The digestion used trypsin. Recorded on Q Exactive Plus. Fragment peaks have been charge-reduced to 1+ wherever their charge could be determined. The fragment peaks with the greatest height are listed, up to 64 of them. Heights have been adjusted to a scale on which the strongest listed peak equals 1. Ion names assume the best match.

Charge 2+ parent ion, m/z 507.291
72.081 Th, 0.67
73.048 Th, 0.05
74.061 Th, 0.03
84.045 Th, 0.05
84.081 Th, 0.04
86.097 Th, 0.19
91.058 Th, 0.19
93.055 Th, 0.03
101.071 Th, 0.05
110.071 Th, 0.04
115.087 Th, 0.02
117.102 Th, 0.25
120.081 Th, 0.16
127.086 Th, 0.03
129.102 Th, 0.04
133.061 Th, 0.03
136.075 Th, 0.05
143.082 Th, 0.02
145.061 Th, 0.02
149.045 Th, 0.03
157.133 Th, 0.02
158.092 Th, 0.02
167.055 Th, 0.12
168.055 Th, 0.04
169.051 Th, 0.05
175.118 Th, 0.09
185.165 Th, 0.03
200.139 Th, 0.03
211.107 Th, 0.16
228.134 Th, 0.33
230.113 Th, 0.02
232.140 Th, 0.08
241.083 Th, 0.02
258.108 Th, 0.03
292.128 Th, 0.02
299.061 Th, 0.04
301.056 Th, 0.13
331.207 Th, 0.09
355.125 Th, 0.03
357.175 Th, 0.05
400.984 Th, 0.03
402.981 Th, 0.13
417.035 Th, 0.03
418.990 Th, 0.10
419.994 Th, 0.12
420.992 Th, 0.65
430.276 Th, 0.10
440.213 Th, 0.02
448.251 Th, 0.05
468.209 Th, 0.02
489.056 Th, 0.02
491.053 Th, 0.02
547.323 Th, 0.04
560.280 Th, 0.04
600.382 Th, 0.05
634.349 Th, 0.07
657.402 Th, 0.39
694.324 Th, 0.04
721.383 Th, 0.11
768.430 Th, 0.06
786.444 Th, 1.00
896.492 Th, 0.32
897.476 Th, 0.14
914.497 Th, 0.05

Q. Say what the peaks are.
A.
ion	m/z
y1 +R	175.118
y2 +G	232.140
y3 +V	331.207
y4 +V	430.276
y6 +GL	600.382
y7 +G	657.402
y8 +E	786.444
y9 +Q	914.497
b2 +VQ	228.134
b3 +E	357.175
y1-NH3	158.092
y8-H2O	768.430
y9-H2O	896.492
y9-NH3	897.476
b2-NH3	211.107
a2	200.139
QE-CO internal	230.113
QE internal	258.108
immonium V	72.081
immonium E-H2O	84.045
immonium L/I	86.097
immonium Q	101.071

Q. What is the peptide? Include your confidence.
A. VQEGGLVVGR
Confidence: 0.99

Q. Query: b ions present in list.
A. b2 and b3.

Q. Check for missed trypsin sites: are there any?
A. None.

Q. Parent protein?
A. UDP-N-acetyl-D-glucosamine 6-dehydrogenase (wbpA, G3XD94), residues 147 to 156.

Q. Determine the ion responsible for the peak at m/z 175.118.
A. It is y1 at m/z 175.118: the last residue (R), charge 1+.